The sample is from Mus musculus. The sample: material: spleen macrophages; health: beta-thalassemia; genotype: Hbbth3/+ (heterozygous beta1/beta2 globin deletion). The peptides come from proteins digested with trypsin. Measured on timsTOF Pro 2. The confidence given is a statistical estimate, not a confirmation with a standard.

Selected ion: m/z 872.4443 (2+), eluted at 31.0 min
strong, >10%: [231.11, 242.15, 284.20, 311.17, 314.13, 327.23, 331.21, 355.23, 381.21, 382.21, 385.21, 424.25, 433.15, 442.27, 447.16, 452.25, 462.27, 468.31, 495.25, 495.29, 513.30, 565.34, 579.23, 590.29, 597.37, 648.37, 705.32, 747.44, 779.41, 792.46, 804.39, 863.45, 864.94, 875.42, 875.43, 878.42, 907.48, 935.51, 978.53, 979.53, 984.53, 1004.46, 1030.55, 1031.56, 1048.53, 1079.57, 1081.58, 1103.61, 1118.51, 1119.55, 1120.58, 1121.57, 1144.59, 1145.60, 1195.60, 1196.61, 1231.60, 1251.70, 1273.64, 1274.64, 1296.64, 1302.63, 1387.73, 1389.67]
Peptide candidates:
* ALGISAINEAVDSGDVGR (0.99)
Elemental formula: C72H122N22O28
Bond coverage: 11 of 17
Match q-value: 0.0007
Neutral mass: 1742.874 Da
Order taken from the database: A1-G3, S13-D15, V16-R18
Peak assignments: 331.21: y3; 590.29: y6; 705.32: y7; 804.39: y8; 875.42: y9; 1004.46: y10; 1118.51: y11; 1231.60: y12; 1302.63: y13; 1389.67: y14; 242.15: b3; 355.23: b4; 442.27: b5; 513.30: b6; 424.25: b5-H2O; 495.29: b6-H2O; 863.45: precursor-H2O++; 284.20: LGI internal